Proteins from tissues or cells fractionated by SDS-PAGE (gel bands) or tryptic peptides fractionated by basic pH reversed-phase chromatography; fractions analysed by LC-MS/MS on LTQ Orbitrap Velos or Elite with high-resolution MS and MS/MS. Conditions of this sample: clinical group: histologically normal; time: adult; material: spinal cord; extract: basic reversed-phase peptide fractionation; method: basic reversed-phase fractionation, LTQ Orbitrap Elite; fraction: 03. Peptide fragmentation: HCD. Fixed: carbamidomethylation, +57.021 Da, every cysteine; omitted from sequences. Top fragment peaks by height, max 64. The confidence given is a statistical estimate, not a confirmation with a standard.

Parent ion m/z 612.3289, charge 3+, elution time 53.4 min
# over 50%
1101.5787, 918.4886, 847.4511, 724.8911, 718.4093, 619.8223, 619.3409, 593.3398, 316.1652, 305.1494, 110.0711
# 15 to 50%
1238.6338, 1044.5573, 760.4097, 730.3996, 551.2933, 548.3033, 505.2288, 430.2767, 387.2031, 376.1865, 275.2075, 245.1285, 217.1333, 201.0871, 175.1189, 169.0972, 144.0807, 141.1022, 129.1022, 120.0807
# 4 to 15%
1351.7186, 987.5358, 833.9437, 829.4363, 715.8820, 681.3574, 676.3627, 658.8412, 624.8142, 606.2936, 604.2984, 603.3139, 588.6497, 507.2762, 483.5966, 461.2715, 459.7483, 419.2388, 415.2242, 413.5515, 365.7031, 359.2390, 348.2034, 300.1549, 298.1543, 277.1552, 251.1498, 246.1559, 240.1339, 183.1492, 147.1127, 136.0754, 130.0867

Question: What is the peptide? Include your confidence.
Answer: APFAPLHGGGSLHYALAR
Estimated confidence: confident
Lower-ranked matches: none

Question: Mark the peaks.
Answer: 110.0711: immonium H, 120.0807: immonium F, 136.0754: immonium Y, 141.1022: a2, 169.0972: b2, 175.1189: y1, 217.1333: internal PF-CO, 245.1285: internal PF, 246.1559: y2, 251.1498: internal LH, 298.1543: b3-H2O, 316.1652: b3, 348.2034: internal PLH, 359.2390: y3, 365.7031: y6 2+, 387.2031: b4, 419.2388: internal APLH, 430.2767: y4, 507.2762: y15 3+, 551.2933: y11 2+, 588.6497: y17 3+, 593.3398: y5, 619.8223: y12 2+, 676.3627: y13 2+, 715.8820: y14-H2O 2+, 724.8911: y14 2+, 730.3996: y6, 760.4097: y15 2+, 833.9437: y16 2+, 987.5358: y9, 1044.5573: y10, 1101.5787: y11, 1238.6338: y12, 1351.7186: y13